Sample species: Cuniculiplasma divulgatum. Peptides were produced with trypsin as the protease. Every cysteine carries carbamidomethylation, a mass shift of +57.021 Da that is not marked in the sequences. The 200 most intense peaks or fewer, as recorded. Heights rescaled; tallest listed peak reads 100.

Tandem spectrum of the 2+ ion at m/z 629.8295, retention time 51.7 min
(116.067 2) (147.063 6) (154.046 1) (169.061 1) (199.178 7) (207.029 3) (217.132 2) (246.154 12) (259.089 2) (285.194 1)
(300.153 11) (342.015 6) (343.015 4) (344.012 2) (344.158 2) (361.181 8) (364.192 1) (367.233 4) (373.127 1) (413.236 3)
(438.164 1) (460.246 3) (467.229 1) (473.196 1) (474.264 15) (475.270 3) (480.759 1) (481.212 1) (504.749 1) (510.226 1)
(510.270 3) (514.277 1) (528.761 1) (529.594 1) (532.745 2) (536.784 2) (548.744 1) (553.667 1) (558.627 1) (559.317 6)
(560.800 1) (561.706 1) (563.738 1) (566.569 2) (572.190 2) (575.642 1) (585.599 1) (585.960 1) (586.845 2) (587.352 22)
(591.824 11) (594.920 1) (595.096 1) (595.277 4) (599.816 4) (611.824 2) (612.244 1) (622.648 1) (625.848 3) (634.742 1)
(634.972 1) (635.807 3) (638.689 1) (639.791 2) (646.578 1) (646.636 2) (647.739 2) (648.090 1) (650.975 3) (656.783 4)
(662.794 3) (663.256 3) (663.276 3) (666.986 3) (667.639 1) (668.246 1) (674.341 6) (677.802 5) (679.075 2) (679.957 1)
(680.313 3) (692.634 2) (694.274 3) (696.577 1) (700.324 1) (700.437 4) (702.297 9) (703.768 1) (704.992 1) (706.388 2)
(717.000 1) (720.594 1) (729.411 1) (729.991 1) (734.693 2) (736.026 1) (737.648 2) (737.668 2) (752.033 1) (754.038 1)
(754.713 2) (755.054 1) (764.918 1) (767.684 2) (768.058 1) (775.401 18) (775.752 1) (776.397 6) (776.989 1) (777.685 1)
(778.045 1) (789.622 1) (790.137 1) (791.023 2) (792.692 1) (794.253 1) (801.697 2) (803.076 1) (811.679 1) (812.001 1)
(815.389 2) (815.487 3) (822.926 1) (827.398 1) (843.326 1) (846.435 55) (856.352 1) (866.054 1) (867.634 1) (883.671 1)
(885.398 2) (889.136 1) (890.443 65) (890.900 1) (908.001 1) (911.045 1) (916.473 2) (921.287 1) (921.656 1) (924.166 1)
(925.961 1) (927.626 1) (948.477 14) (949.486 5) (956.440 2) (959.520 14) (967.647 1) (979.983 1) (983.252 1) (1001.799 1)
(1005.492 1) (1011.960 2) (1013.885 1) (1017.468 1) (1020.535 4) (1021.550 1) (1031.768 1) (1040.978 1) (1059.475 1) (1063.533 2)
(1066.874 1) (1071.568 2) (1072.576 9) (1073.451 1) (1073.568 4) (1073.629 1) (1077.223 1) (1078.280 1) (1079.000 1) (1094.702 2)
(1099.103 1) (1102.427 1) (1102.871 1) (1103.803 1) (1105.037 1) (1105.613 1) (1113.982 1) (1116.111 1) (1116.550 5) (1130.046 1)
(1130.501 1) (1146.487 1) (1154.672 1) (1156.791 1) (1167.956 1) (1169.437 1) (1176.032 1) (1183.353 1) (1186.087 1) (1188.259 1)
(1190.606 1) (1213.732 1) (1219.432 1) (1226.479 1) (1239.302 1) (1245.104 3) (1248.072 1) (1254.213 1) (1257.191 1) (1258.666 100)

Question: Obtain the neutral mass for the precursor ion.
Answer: Neutral mass = 2 × (m/z − 1.00728) = 1257.644 Da.

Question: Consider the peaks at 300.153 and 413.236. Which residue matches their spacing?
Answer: gap=113.083; residue=leucine or isoleucine (L/I); residue mass=113.084

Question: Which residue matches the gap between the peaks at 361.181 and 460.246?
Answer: The step is 99.065; valine (V) has residue mass 99.068 and matches it.

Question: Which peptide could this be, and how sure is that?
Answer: EGLIATDVVADR
Match probability: 90%

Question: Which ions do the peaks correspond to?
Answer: [(361.181, "y3"), (460.246, "y4"), (559.317, "y5"), (674.341, "y6"), (775.401, "y7"), (846.435, "y8"), (959.520, "y9"), (300.153, "b3"), (413.236, "b4"), (344.158, "y3-NH3"), (169.061, "b2-H2O")]

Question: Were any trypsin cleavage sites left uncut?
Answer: No missed cleavages.

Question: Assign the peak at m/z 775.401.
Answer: m/z: 775.401 | Ion: y7 | Description: the last 7 residues (TDVVADR), charge 1+

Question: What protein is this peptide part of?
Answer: TrmB family transcriptional regulator (CPM_0527, A0A1N5TG71), residues 187 to 198.

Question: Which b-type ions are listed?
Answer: b3 and b4.